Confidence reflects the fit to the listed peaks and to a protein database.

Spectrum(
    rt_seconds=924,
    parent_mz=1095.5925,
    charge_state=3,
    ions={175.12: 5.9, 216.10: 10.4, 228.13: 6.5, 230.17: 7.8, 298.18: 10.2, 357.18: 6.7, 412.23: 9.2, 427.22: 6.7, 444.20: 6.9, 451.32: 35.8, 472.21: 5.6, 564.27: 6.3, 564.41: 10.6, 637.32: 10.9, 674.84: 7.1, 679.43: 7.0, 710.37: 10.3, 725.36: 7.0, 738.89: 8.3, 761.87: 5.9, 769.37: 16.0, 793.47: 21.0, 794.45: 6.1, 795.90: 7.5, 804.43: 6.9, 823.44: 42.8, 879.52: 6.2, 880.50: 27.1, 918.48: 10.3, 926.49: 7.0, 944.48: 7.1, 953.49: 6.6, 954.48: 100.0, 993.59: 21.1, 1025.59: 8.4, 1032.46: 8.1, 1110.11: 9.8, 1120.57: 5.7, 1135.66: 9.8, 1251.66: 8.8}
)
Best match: [+304.2071]-SSSGSLMPSLENLDLSQVAAISNDLK[+304.2071]
Match probability: 0.90
Modifications: a TMTpro tag on the N-terminus and a TMTpro tag on K26
Cleavages seen: 11 of 25
Source protein: Neurofilament light polypeptide (NEFL, P07196)
Protein positions: 59-84
Taxon: Homo sapiens
Observed mass: 3283.756 Da
Cleavage: one end was not made by the enzyme
Residues whose order the peaks leave open: S1-S5, P8-L10, E11-V18
Interpreted peaks: SQ internal = 216.10 | NL internal = 228.13 | PSL internal = 298.18 | LEN internal = 357.18 | SLEN internal = 444.20 | y1 = 451.32 | y2 = 564.41 | y3 = 679.43 | b5 = 710.37 | y4 = 793.47 | b6 = 823.44 | y5 = 880.50 | a7 = 926.49 | b7 = 954.48 | y6 = 993.59 | b9-H2O = 1120.57 | y8 = 1135.66 | b10 = 1251.66

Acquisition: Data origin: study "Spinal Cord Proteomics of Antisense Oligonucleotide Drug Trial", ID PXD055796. This one is from Homo sapiens. Recorded for this sample: run type: fraction series; material: spinal cord tissue; extract: high-pH reversed-phase peptide fraction; fraction: 05. Digestion protease: trypsin. Acquired on Orbitrap Astral with HCD.